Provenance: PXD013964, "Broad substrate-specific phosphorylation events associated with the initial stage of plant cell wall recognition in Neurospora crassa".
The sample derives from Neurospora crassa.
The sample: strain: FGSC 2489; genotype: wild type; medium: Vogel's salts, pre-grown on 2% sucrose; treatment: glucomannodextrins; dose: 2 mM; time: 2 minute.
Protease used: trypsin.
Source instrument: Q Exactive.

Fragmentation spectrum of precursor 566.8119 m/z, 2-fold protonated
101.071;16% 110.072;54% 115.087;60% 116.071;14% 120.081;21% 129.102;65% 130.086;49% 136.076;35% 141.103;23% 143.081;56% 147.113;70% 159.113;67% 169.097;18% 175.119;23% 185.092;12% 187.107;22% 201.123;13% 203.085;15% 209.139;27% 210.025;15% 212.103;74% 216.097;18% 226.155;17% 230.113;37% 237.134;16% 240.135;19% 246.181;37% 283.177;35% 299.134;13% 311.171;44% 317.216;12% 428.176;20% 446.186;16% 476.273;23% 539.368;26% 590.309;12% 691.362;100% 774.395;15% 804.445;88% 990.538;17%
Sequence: AASVISQTEVK
Conf.: 99%
Modifications: none
Calculated monoisotopic mass: 1131.6136 Da
Protein's organism: Neurospora crassa
Precursor neutral mass: 1131.609 Da
Order taken from the database: S6-Q7, T8-E9
Ion assignments:
Q immonium	101.071
a2	115.087
y1-18	129.102
y1-17	130.086
b2	143.081
y1	147.113
internal SV-28	159.113
internal SV-18	169.097
internal SV	187.107
internal IS	201.123
b3-18	212.103
internal SQ	216.097
b3	230.113
y2	246.181
b4-18	311.171
internal SQTE	446.186
y4	476.273
y6	691.362
y7	804.445
y9	990.538